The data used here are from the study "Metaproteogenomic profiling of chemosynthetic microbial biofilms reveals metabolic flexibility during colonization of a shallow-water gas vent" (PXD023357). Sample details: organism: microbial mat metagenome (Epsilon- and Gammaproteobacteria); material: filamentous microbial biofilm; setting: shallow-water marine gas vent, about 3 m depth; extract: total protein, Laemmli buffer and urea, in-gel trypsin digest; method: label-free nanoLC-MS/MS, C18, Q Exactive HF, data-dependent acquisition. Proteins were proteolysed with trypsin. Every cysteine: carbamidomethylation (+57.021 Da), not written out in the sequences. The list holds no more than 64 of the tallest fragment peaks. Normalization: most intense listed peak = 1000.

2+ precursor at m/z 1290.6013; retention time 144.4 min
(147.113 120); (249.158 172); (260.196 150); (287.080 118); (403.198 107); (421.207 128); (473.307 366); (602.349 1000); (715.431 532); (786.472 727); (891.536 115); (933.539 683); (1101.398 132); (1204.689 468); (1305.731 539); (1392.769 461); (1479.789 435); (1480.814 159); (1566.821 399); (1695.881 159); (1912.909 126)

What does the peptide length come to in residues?
24 amino acid residues.

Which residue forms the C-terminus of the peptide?
Lysine, i.e. K.

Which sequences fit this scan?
{"YLGSCSGCESSSTGTLFAIENVLK": 0.99}

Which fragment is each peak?
y5+	602.35
y7+	786.47
y8+	933.54
y12+	1305.73
y6+	715.43
y11+	1204.69
y13+	1392.77
y14+	1479.79
y15+	1566.82
y4+	473.31
a2+	249.16
y16+	1695.88
y2+	260.20
b10+	1101.40
b4+	421.21
y18+	1912.91
y1+	147.11
b4-H2O+	403.20

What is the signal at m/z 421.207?
The signal at m/z 421.207 is annotated b4+: the first 4 residues (YLGS), charge 1+.

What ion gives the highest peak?
The m/z 602.349 peak is y5+, meaning the last 5 residues (ENVLK), charge 1+.

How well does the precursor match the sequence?
Error in ppm: -0.1 (calculated m/z 1290.6015).